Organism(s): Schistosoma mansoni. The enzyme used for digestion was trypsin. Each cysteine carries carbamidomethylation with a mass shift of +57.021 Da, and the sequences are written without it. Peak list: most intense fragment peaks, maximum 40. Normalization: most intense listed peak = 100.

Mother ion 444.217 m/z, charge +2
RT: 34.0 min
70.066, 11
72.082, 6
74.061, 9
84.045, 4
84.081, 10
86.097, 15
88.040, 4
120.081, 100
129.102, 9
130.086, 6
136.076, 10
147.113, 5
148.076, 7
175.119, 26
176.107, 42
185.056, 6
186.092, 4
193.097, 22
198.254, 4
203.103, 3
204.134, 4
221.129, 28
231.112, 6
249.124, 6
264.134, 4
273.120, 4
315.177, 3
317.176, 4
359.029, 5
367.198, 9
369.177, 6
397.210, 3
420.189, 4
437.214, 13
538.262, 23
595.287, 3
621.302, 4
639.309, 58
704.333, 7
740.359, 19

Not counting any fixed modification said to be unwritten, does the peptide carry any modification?
No, nothing to report.

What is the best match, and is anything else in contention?
FTTTFDR (99%)

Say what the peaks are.
immonium F 120.081; y5 639.309; a2 221.129; y1 175.119; y4 538.262; y6 740.359; y3 437.214; immonium T 74.061; b2 249.124; b2-18 231.112; immonium D 88.040; y5-18 621.302; y3-17 420.189; y2-17 273.120; internal-TT 203.103

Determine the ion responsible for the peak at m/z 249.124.
At m/z 249.124: b2, corresponding to the first 2 residues (FT), charge 1+.

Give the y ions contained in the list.
y1, y3, y4, y5 and y6.